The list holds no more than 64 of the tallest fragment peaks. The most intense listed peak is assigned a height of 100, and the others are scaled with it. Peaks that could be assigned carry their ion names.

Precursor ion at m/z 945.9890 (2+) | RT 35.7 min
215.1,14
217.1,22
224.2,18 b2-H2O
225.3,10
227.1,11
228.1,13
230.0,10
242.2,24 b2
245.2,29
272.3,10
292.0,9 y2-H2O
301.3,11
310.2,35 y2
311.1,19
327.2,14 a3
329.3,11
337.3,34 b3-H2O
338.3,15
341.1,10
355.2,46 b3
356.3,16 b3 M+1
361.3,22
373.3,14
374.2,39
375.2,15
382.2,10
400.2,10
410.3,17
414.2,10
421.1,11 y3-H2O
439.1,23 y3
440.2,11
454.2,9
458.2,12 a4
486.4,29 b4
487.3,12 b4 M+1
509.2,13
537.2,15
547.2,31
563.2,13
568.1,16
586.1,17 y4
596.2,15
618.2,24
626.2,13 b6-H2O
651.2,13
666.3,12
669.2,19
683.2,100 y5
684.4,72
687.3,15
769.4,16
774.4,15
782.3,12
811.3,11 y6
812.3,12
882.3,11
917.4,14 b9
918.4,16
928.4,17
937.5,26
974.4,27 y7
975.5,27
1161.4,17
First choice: KLIMGTSADYKPFEYK
ID confidence: very high
PTMs: none
Calculated monoisotopic mass: 1889.9597 Da
Error: +2.0 ppm
Share of listed intensity explained: 38%
Cleavages seen: 9 of 15
Neutral mass: 1889.963 Da
Order taken from the database: K1-L2, G5-D9, Y15-K16

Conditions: Species of origin: Bacillus subtilis subsp. subtilis NCIB 3610 = ATCC 6051 = DSM 10. Recorded for this sample: strain: NCIB 3610; material: pellicle biofilm cells; time: 32 h. Digested with trypsin. The fragments were produced by HCD. Fragment tolerance: 0.5 m/z.